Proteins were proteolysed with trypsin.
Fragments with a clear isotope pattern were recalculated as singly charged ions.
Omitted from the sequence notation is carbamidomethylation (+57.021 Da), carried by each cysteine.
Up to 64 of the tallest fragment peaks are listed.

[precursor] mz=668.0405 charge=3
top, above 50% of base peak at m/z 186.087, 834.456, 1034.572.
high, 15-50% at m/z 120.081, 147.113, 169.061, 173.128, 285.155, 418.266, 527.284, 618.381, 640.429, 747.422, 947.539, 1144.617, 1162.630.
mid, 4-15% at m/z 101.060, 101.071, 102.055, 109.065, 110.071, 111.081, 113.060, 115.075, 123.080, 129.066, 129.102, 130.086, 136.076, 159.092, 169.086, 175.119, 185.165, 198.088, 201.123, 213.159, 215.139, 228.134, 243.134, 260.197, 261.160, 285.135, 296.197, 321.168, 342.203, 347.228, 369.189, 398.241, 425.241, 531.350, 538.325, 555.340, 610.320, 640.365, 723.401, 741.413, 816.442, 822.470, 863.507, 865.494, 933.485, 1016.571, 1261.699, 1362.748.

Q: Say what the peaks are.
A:
147.113: y1
260.197: y2
347.228: y3
418.266: y4
531.350: y5
618.381: y6
747.422: y7
834.456: y8
947.539: y9
1034.572: y10
1162.630: y11
1261.699: y12
1362.748: y13
186.087: b2
285.155: b3
398.241: b4
527.284: b5
640.365: b6
741.413: b7
129.102: y1-H2O
130.086: y1-NH3
201.123: y4-NH3 2+
816.442: y8-H2O
1144.617: y11-H2O
169.061: b2-NH3
723.401: b7-H2O
822.470: b8-H2O
185.165: int. VL-CO
213.159: int. VL
215.139: int. IT
228.134: int. QV
243.134: int. LE
342.203: int. VLE
101.071: Q immonium
102.055: E immonium

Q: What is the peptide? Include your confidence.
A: GQVLEITVQSLSESIASLK (near certain, 99%)